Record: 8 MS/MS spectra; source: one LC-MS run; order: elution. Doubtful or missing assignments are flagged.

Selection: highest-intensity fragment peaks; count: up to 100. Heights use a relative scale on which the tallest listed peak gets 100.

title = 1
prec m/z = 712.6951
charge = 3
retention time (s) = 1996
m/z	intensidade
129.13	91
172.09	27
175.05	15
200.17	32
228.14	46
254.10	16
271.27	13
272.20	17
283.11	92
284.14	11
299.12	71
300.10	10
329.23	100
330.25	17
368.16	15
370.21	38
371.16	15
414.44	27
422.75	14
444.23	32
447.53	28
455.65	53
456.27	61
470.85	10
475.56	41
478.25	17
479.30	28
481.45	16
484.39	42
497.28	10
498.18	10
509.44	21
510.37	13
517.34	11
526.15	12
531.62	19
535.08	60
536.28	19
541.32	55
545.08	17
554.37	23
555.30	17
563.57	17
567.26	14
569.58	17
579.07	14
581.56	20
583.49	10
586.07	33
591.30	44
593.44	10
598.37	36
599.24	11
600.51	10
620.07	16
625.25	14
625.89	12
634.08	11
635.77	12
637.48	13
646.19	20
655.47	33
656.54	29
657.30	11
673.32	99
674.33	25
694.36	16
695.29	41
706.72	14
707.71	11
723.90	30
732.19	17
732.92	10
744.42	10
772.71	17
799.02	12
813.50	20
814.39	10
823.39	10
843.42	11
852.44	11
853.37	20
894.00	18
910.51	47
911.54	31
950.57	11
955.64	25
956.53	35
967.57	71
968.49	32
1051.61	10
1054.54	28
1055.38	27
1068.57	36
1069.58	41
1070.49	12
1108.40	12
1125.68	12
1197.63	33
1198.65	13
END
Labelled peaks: y(1) = 175.05, y(2) = 272.20, y(4) = 444.23, y(5) = 541.32, y(6) = 598.37, y(8) = 813.50, y(9) = 910.51, y(10) = 967.57, y(10)^2 = 484.39, y(12)^2 = 591.30, y(13)^2 = 655.47, b(2) = 228.14, b(6) = 673.32, b(8)^2 = 414.44, b(9)^2 = 478.25, y(7)-18 = 694.36, a(2) = 200.17, a(5) = 517.34, y(3) or b(3) = 329.23, y(11)^2 or b(10)^2 = 535.08, y(11) or b(10) = 1068.57, y(6) iso1 = 599.24, b(6) iso1 = 674.33, y(8) iso1 = 814.39, y(9) iso1 = 911.54, y(10) iso1 = 968.49
Call: KVTDTQPGQLTGPTNGPN[+0.9840]GPR
Estimated probability: 0.95
Formula: C89H146N28O33
Error: +1.3 ppm
Backbone bonds with an ion: 12 of 20
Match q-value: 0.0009

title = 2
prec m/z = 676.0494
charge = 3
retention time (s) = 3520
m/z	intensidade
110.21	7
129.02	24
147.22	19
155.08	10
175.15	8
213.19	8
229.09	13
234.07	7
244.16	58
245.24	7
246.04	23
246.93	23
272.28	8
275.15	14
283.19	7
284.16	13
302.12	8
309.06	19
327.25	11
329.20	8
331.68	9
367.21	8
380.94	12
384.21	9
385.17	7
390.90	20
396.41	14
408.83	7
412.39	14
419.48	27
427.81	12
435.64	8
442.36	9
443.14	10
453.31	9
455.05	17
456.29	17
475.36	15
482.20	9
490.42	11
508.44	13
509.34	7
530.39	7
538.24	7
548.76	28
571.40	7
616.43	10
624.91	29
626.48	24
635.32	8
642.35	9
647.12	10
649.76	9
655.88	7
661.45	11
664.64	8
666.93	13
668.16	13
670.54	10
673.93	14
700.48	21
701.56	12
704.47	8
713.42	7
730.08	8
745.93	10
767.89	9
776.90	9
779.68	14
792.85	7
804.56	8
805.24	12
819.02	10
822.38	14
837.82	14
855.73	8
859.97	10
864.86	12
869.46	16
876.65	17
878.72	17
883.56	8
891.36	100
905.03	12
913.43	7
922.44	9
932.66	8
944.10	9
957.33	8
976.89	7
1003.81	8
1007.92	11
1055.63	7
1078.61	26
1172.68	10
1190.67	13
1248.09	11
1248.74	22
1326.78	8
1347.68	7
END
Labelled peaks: y(1) = 147.22, y(6) = 700.48, y(7)^2 = 419.48, y(12)^2 = 673.93, b(2) = 272.28, b(3) = 329.20, b(4) = 442.36, b(7) = 779.68, b(8) = 876.65, b(12) = 1326.78, b(14)^2 = 776.90, b(16)^2 = 891.36, y(8)-18 = 932.66, a(2) = 244.16, imm(H) = 110.21, y(6) iso1 = 701.56
Call: [+57.0215]-TLGLHTVPVTLHPEVEVK
Estimated probability: 0.70
Could also be: something else (confidence 0.30)

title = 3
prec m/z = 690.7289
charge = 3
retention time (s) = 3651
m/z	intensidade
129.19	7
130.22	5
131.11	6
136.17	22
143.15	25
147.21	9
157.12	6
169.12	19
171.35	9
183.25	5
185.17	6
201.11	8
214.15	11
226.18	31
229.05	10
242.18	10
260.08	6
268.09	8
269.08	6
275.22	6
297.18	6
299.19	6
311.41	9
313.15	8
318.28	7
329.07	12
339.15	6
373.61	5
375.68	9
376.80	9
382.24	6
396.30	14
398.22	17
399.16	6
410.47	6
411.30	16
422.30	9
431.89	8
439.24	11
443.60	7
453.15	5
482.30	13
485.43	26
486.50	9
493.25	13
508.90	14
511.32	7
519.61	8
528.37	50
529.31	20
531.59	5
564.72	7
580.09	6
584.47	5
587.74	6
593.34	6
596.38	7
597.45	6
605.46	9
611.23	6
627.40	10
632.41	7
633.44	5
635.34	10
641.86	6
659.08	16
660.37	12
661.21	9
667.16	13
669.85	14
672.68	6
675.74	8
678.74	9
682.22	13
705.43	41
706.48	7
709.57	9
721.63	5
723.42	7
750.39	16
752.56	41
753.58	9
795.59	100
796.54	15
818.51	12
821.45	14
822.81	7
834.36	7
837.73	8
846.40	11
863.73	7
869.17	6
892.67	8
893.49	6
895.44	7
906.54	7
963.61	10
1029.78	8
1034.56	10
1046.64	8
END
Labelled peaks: y(1) = 147.21, y(2) = 318.28, y(4) = 528.37, y(5) = 627.40, y(7) = 795.59, b(2) = 143.15, b(3) = 214.15, b(4) = 311.41, b(5) = 439.24, b(7) = 635.34, b(9) = 834.36, b(10) = 963.61, b(10)^2 = 482.30, b(11) = 1034.56, y(1)-18 = 129.19, b(5)-17 = 422.30, b(11)-18^2 = 508.90, a(5) = 411.30, y(4) iso1 = 529.31, y(7) iso1 = 796.54
Call: AAAPQPVAQEALQPAVPIK[+43.0058]K
Estimated probability: 0.90
Formula: C93H156N26O27
Error: +0.7 ppm
Backbone bonds with an ion: 13 of 19
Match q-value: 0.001

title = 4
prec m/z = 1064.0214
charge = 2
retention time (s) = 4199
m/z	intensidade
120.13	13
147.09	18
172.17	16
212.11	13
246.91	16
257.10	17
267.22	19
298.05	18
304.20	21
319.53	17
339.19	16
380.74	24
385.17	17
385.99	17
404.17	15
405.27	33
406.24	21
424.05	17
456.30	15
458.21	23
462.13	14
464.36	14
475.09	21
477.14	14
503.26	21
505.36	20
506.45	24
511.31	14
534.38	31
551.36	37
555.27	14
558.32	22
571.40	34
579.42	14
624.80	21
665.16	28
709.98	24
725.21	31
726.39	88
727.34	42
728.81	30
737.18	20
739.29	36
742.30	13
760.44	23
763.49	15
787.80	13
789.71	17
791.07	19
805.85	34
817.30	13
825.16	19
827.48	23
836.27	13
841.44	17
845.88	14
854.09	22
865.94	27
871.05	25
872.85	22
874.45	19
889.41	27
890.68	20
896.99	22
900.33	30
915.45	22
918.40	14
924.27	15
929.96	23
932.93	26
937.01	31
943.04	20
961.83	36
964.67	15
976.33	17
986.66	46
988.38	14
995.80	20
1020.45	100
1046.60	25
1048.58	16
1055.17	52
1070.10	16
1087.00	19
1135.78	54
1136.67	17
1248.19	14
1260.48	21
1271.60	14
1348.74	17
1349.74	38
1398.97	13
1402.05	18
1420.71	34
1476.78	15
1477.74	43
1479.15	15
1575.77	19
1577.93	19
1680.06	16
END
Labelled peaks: y(4) = 475.09, y(7) = 726.39, y(8) = 889.41, y(9) = 1020.45, y(10) = 1135.78, y(11)^2 = 624.80, y(12) = 1349.74, y(13) = 1420.71, y(14) = 1477.74, y(14)^2 = 739.29, b(3) = 257.10, b(4) = 404.17, b(5) = 551.36, y(4)-17 = 458.21, y(5)-17 = 555.27, b(5)-17 = 534.38, b(8)-18 = 760.44, parent-18^2 = 1055.17, imm(F) = 120.13, y(7) iso1 = 727.34, y(10) iso1 = 1136.67
Call: AGQFFVGATLN[+0.9840]MYPGPKGDR
Estimated probability: 0.99
Formula: C96H143N25O28S
Error: +1.3 ppm
Backbone bonds with an ion: 12 of 19
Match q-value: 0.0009

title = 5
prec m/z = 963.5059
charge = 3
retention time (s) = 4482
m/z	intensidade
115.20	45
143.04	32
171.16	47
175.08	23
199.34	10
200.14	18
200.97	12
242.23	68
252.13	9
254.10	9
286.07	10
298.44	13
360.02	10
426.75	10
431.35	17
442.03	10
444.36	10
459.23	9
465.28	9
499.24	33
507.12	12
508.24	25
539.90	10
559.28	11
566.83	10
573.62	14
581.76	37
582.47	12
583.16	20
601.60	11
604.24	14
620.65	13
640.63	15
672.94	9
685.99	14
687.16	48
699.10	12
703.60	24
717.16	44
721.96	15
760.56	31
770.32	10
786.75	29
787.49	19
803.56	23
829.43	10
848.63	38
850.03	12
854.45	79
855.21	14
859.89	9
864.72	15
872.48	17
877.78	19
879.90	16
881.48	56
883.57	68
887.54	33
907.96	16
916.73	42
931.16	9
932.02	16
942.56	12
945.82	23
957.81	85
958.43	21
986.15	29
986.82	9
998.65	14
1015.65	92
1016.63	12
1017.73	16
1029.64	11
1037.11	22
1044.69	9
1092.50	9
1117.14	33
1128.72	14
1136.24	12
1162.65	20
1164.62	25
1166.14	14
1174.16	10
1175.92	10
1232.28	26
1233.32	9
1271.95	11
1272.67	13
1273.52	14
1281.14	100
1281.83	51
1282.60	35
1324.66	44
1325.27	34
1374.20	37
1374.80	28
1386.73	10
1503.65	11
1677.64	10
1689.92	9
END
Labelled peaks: y(1) = 175.08, y(4) = 431.35, y(6) = 559.28, y(7) = 687.16, y(8) = 786.75, y(9) = 887.54, y(9)^2 = 444.36, y(10) = 1015.65, y(11) = 1128.72, y(14)^2 = 685.99, y(17)^2 = 859.89, y(17)^3 = 573.62, y(18)^2 = 907.96, y(19)^2 = 986.15, y(23)^2 = 1232.28, y(24)^2 = 1281.14, y(24)^3 = 854.45, y(25)^2 = 1324.66, y(25)^3 = 883.57, y(26)^2 = 1374.20, b(1) = 143.04, b(2) = 242.23, b(15) = 1689.92, y(10)-17 = 998.65, a(1) = 115.20, parent-18^3 = 957.81, y(10) iso1 = 1016.63
Call: [+43.0058]-VVSPDTFERPIYAGNAIQTVQAGAGKR
Estimated probability: 0.80
Could also be: something else (confidence 0.20)

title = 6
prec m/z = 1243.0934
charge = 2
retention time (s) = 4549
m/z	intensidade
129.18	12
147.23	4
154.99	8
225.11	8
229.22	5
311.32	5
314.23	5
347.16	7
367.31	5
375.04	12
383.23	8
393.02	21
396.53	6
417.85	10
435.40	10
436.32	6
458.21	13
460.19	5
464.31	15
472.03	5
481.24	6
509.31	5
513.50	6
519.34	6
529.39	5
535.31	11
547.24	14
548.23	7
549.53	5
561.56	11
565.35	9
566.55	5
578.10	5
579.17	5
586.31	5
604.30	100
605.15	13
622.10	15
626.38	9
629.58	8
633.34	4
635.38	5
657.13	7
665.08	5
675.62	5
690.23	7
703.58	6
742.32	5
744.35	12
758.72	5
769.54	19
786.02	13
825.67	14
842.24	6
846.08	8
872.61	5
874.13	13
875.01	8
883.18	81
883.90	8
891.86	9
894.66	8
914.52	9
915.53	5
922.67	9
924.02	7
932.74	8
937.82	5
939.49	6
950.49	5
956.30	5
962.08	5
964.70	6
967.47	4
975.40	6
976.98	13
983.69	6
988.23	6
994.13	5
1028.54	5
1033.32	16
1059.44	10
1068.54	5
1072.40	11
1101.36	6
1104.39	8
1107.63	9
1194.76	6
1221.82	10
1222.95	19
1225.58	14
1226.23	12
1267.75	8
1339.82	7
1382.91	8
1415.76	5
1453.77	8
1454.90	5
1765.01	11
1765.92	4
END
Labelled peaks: y(1) = 147.23, y(3) = 347.16, y(5) = 535.31, y(7) = 769.54, y(10) = 1068.54, y(13) = 1267.75, y(15) = 1453.77, y(18) = 1765.01, y(19)^2 = 932.74, b(3) = 393.02, b(4) = 464.31, b(5) = 565.35, b(6) = 622.10, y(1)-18 = 129.18, y(4)-18 = 460.19, y(17)-18^2 = 825.67, y(18)-18^2 = 874.13, b(3)-18 = 375.04, b(5)-18 = 547.24, b(6)-18 = 604.30, y(18)^2 or y(8) = 883.18, b(6)-18 iso1 = 605.15, y(15) iso1 = 1454.90, y(18) iso1 = 1765.92
Call: [+43.0058]-FSDATGVPTIADGAANANPHGMSLK
Estimated probability: 0.90
Formula: C105H165N31O37S
Error: +0.8 ppm
Backbone bonds with an ion: 12 of 24
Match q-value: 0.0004

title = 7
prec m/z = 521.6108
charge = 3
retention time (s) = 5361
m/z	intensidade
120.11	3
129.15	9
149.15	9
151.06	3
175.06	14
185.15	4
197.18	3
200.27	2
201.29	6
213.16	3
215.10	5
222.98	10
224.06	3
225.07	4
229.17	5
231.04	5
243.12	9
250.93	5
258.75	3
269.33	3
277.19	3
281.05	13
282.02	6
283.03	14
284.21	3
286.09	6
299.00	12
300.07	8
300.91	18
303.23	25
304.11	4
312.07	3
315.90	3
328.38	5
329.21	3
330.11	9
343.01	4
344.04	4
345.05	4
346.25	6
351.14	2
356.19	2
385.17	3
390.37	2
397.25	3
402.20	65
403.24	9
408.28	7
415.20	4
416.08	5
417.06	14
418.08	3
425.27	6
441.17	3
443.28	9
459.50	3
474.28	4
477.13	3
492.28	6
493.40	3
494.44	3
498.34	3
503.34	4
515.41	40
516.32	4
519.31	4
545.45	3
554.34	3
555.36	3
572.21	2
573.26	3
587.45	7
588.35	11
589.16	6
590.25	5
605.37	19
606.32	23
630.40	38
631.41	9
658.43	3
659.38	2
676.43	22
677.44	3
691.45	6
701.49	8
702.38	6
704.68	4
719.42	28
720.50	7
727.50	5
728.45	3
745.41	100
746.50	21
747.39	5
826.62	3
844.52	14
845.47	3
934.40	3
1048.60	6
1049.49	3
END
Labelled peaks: y(1) = 175.06, y(2) = 303.23, y(3) = 402.20, y(4) = 515.41, y(5) = 630.40, y(6) = 745.41, y(7) = 844.52, b(2) = 243.12, b(4) = 519.31, b(5) = 606.32, b(6) = 719.42, b(9) = 1048.60, b(5)-18 = 588.35, imm(F) = 120.11, y(3) iso1 = 403.24, y(4) iso1 = 516.32, b(5)-18 iso1 = 589.16, y(5) iso1 = 631.41, b(6) iso1 = 720.50, y(7) iso1 = 845.47, b(9) iso1 = 1049.49
Call: AK[+43.0058]FESLVDDLVQR
Estimated probability: 0.50
Could also be: [+43.0058]-AKFESLVDDLVQR (confidence 0.40)

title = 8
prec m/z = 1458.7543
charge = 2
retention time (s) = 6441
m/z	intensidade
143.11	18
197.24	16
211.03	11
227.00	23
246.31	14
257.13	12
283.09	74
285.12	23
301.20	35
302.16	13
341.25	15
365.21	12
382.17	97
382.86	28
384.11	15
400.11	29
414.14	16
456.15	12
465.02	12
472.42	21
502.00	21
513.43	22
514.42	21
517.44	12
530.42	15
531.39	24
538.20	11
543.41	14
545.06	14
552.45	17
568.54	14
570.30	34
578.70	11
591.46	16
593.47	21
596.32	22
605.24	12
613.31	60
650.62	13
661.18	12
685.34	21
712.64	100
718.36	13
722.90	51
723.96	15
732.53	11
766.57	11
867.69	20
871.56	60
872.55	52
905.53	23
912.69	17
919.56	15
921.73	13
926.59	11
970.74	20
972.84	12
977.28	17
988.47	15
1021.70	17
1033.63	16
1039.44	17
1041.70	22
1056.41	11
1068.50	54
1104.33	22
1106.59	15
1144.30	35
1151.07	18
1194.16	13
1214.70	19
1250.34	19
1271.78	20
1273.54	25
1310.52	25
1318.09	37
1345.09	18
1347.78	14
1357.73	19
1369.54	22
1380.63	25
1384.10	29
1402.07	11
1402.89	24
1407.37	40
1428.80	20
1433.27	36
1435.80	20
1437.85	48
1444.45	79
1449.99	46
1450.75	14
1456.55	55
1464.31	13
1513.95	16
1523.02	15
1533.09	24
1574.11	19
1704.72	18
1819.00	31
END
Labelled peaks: y(4) = 530.42, y(7) = 871.56, y(8) = 970.74, y(9) = 1041.70, y(11) = 1271.78, y(12) = 1402.89, b(3) = 301.20, b(4) = 400.11, b(6) = 613.31, b(7) = 712.64, y(4)-17 = 513.43, b(3)-18 = 283.09, b(4)-18 = 382.17, b(6)-17 = 596.32, b(10)-18 = 919.56, b(8)-17 or y(13)^2 = 766.57, parent-18^2 = 1449.99
Call: [+43.0058]-GVTVNVVAPGYIATEMVMAVPEDIRNK
Estimated probability: 0.40
Could also be: something else (confidence 0.60)

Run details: Taxonomy: Methylorubrum extorquens PA1. Conditions of this sample: strain: PA1; material: bacterial cells. The peptides come from proteins digested with trypsin. Fragmentation was carried out by HCD, with Orbitrap Fusion as the instrument. The fragment scans are low resolution (about ±0.5 m/z).